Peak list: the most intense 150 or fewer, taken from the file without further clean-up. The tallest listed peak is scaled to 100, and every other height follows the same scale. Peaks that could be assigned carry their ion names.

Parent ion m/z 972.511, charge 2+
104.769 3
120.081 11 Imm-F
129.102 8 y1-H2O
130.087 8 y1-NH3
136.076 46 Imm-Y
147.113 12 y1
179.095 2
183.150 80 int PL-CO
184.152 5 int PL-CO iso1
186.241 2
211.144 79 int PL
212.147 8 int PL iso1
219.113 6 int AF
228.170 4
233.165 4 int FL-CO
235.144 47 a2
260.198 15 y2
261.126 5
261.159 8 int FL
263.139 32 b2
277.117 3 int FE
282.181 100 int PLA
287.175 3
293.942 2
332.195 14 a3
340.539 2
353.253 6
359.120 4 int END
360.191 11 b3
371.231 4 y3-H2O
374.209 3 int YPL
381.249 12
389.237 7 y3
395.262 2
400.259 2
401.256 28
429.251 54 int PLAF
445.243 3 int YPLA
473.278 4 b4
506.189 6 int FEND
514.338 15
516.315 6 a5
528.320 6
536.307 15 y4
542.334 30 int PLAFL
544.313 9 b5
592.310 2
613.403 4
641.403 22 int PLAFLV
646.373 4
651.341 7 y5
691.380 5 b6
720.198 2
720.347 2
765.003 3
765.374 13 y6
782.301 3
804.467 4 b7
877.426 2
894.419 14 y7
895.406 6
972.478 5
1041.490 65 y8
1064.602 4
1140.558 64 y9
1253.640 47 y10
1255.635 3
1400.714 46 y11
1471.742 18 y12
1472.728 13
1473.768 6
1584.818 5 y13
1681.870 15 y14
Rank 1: VYPLAFLVFENDFELK, very strong, 99%
Molecular formula: C96H138N18O25
Intensity explained: 86%
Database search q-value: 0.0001
Source protein: Type II restriction enzyme BsuMI component YdiR (ydiR, O35025)
Position in protein: 134-149
Species: Bacillus subtilis

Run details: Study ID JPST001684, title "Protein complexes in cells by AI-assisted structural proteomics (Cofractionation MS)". Species sampled: Bacillus subtilis subsp. subtilis str. 168. Experimental condition: strain: 168. Proteins were subjected to digestion with trypsin. For these measurements the instrument was Q Exactive.